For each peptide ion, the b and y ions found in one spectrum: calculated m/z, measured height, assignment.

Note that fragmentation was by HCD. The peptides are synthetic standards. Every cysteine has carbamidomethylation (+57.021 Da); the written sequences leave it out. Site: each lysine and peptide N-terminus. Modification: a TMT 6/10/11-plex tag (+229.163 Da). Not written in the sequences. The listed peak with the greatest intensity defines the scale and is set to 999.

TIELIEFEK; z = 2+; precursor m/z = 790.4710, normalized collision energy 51
331.218 = 999 (b1)
376.276 = 180 (y1)
444.302 = 420 (b2)
505.318 = 60 (y2)
573.345 = 999 (b3)
652.387 = 40 (y3)
686.429 = 200 (b4)
781.429 = 20 (y4)
799.513 = 40 (b5)
928.555 = 20 (b6)

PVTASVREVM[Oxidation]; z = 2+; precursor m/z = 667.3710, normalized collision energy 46
166.053 = 619 (y1)
327.223 = 80 (b1)
426.291 = 470 (b2)
470.793 = 330 (b7(2+))
527.339 = 509 (b3)
535.314 = 110 (b8(2+))
598.376 = 579 (b4)
685.408 = 999 (b5)
784.477 = 260 (b6)
1069.620 = 110 (b8)

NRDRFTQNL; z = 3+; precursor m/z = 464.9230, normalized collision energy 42
132.102 = 256 (y1)
246.145 = 70 (y2)
250.661 = 209 (b2(2+))
308.174 = 581 (b3(2+))
344.213 = 186 (b1)
386.225 = 279 (b4(2+))
459.759 = 116 (b5(2+))
500.314 = 58 (b2)
510.283 = 999 (b6(2+))
574.312 = 337 (b7(2+))
615.341 = 232 (b3)
631.334 = 93 (b8(2+))

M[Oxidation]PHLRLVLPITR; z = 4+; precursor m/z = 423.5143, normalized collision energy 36
175.119 = 240 (y1)
243.655 = 230 (y4(2+))
276.167 = 330 (y2)
294.172 = 170 (b5(3+))
306.162 = 30 (b3(2+))
331.867 = 100 (b6(3+))
364.890 = 70 (b7(3+))
377.206 = 60 (b1)
389.251 = 390 (y3)
402.585 = 20 (b8(3+))
440.755 = 310 (b5(2+))
486.303 = 999 (y4)
497.297 = 230 (b6(2+))
540.866 = 70 (y9(2+))
546.831 = 330 (b7(2+))
599.388 = 40 (y5)
603.373 = 120 (b8(2+))
609.396 = 20 (y10(2+))
611.317 = 10 (b3)
657.922 = 20 (y11(2+))
698.456 = 10 (y6)
811.540 = 10 (y7)